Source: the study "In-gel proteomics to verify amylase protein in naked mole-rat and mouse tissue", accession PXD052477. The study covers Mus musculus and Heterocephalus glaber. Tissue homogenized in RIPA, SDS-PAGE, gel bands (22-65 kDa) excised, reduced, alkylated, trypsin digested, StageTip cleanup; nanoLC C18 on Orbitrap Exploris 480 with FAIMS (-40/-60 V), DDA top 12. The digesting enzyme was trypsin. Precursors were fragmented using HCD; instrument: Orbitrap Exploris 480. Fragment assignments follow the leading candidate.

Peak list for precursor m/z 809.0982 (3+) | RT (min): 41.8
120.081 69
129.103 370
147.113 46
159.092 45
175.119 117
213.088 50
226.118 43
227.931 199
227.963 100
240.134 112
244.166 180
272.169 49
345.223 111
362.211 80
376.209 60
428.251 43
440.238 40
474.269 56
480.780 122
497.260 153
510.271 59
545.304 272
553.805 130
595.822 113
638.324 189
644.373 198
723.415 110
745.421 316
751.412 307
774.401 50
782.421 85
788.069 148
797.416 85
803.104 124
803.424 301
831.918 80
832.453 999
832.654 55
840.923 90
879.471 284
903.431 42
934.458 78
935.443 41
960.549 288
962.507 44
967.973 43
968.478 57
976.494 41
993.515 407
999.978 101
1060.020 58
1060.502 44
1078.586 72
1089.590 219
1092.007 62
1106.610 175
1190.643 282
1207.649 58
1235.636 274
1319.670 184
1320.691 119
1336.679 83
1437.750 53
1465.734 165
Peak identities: y(1) = 175.12, y(3) = 345.22, y(4) = 474.27, y(5) = 545.30, y(6) = 644.37, y(7) = 745.42, y(8) = 832.45, y(9) = 960.55, y(9)^2 = 480.78, y(10) = 1089.59, y(11) = 1190.64, y(11)^2 = 595.82, y(12) = 1319.67, b(4) = 510.27, b(5) = 638.32, b(6) = 751.41, b(6)^2 = 376.21, b(7) = 879.47, b(7)^2 = 440.24, b(8) = 993.52, b(8)^2 = 497.26, b(9) = 1106.61, b(9)^2 = 553.81, b(10) = 1235.64, b(11) = 1336.68, b(12) = 1465.73, b(13)^2 = 797.42, b(14)^2 = 840.92, b(17)^2 = 976.49, b(14)-H2O^2 = 831.92, a(6) = 723.42, a(10) = 1207.65, parent-H2O^3 = 803.10, parent-NH3^3 = 803.42
What it could be:
- (pyro)-QLREQIQNLETEKSTVAEAVR (confidence 0.99)
Mods: cyclisation to pyroglutamate on the N-terminus
Share of listed intensity explained: 72%